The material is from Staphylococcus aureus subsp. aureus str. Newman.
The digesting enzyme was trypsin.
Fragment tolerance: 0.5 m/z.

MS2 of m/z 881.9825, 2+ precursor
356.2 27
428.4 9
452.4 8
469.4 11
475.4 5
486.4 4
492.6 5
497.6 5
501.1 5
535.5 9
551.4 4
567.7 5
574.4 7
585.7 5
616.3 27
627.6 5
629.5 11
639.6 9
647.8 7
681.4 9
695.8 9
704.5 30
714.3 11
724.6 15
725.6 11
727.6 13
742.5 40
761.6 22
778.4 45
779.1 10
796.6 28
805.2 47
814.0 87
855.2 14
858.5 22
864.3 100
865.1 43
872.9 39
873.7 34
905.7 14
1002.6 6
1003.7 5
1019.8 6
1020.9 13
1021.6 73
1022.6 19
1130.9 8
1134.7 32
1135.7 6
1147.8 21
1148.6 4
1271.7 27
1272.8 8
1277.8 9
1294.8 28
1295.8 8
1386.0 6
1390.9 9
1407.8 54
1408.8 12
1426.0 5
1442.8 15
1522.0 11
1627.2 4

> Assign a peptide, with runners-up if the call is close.
K[Label:13C(6)15N(2)]ALGNHIYNQFINSK[Label:13C(6)15N(2)] (0.99)

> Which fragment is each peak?
356.2  y(3)
469.4  y(4)
616.3  y(5)
858.5  y(7)
1021.6  y(8)
1134.7  y(9)
1271.7  y(10)
1442.8  y(12)
778.4  y(13)²⁺
814.0  y(14)²⁺
492.6  b(5)
629.5  b(6)
742.5  b(7)
905.7  b(8)
1019.8  b(9)
1147.8  b(10)
574.4  b(10)²⁺
1294.8  b(11)
1407.8  b(12)
704.5  b(12)²⁺
1522.0  b(13)
761.6  b(13)²⁺
452.4  y(4)-NH3
727.6  y(6)-NH3
627.6  y(10)-H2O²⁺
475.4  b(5)-NH3
724.6  b(7)-H2O
1002.6  b(9)-NH3
1277.8  b(11)-NH3
1390.9  b(12)-NH3
805.2  b(14)²⁺ or y(14)-H2O²⁺
872.9  prec-H2O²⁺
1022.6  y(8) iso1
1135.7  y(9) iso1
1148.6  b(10) iso1
1272.8  y(10) iso1
1295.8  b(11) iso1
1408.8  b(12) iso1

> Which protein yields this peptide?
Glutamine synthetase (glnA, P0A040), residues 409 to 423; it is shared, with other genes numbering 3.

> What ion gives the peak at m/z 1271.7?
Identity of m/z 1271.7: y(10) - the last 10 residues (HIYNQFINSK), charge 1+.

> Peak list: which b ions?
b5, b6, b7, b8, b9, b10, b11, b12 and b13.